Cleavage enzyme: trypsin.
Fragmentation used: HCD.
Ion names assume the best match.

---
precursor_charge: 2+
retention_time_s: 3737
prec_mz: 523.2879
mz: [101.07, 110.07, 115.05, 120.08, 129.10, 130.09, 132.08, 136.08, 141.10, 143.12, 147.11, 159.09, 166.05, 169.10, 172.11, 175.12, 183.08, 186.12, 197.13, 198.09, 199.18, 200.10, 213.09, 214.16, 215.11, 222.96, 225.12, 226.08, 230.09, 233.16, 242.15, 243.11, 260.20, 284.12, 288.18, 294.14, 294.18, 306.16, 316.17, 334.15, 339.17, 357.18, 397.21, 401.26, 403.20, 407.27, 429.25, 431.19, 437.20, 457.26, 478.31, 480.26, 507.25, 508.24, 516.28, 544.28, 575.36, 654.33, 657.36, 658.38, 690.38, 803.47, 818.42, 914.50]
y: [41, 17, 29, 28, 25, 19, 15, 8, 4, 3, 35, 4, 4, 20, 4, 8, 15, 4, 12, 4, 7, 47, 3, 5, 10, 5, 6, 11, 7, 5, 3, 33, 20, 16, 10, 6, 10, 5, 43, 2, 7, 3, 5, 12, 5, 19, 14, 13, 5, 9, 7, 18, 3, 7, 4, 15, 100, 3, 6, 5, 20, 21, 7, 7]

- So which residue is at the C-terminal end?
  Lysine, K.

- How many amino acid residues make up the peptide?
  Number of residues: 9.

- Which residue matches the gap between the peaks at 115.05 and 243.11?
  They sit 128.06 apart, and that matches glutamine (Q) (residue mass 128.06).

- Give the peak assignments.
  imm Q = 101.07, b1 = 115.05, imm F = 120.08, y1-H2O = 129.10, y1-NH3 = 130.09, int. PA-CO = 141.10, y1 = 147.11, int. PA = 169.10, int. DP = 213.09, int. QL-CO = 214.16, a2 = 215.11, b2-NH3 = 226.08, int. QL = 242.15, b2 = 243.11, y2 = 260.20, int. DPA = 284.12, int. PAF = 316.17, b3-NH3 = 339.17, int. QLD = 357.18, int. LDPA = 397.21, y3 = 407.27, int. PAFI = 429.25, int. DPAF = 431.19, y8-H2O²⁺ = 457.26, y4 = 478.31, y5 = 575.36, y6 = 690.38, y7 = 803.47, y8-NH3 = 914.50

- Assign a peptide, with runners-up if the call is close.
  [+43.0058]-AQLDPAFIK
Confidence: 99%

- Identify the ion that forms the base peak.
  The identity of the m/z 575.36 peak is y5: the last 5 residues (PAFIK), charge 1+.

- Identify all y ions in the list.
  y1, y2, y3, y4, y5, y6 and y7.